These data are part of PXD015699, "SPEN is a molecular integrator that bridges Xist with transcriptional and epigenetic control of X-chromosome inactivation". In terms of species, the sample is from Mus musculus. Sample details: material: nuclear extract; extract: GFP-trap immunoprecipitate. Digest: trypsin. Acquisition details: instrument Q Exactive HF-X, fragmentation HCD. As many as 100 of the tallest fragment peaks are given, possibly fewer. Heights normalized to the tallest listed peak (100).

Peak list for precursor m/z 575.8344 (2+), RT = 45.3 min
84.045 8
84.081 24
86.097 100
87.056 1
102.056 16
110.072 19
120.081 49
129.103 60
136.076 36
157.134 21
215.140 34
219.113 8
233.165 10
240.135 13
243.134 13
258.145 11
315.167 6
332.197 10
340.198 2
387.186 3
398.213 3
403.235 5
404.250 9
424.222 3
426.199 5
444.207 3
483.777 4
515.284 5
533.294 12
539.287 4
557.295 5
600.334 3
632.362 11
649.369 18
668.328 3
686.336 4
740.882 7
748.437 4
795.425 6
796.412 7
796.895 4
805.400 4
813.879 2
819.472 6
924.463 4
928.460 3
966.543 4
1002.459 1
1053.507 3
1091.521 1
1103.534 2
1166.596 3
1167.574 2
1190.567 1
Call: ALFAVPKNYK
Posterior probability: 99%
Could also be: none found
Modifications: none; Monoisotopic mass: 1149.6546 Da; Cleavages seen: 5 of 9; Protein's organism: Mus musculus; Measured neutral mass: 1149.654 Da
Ion assignments: immonium K-NH3 = 84.081, immonium L/I = 86.097, immonium N = 87.056, immonium F = 120.081, y(1)-H2O = 129.103, immonium Y = 136.076, a(2) = 157.134, FA internal = 219.113, b(3) = 332.197, PKN internal = 340.198, b(4) = 403.235, y(3) = 424.222, y(8)^2+ = 483.777, y(5) = 649.369, y(6) = 748.437, y(7) = 819.472, y(8) = 966.543
Probably co-isolated: LEGKELEEYVEKEK, charge 3, m/z 574.96; its peaks: b(2) = 243.134, y(3) = 404.250, y(4) = 533.294, b(5) = 557.295, y(5) = 632.362, y(6) = 795.425, b(8) = 928.460, y(8) = 1053.507, b(9) = 1091.521, y(9) = 1166.596